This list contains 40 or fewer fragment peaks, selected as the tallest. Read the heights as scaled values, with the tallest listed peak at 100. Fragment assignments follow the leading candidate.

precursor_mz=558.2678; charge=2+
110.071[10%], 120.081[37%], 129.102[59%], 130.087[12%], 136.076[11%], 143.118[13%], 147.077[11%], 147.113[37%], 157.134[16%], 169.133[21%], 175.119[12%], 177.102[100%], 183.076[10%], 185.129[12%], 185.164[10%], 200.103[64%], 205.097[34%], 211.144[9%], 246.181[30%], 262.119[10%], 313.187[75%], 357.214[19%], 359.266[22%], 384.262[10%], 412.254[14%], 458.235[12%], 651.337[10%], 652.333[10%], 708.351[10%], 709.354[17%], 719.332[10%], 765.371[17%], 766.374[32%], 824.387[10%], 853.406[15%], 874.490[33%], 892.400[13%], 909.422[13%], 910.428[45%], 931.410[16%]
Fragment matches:
m/z 147.113: y1
m/z 931.410: y9
m/z 185.129: b2
m/z 129.102: y1-H2O
m/z 130.087: y1-NH3
m/z 357.214: y3-H2O
m/z 157.134: a2
m/z 136.076: immonium Y
Peptide: ALAAGGYDVEK with a sodium ion in place of a proton (+21.982 Da); the site is not settled (prob. 25%)

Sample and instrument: This sample is of Bos taurus origin. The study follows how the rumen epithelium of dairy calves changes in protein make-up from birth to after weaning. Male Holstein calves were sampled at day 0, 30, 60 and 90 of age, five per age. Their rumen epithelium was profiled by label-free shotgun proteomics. Experimental condition: strain: Holstein; material: rumen epithelium. The protein sample was treated with trypsin for digestion. The measurements used Q Exactive HF as the mass spectrometer and HCD for fragmentation.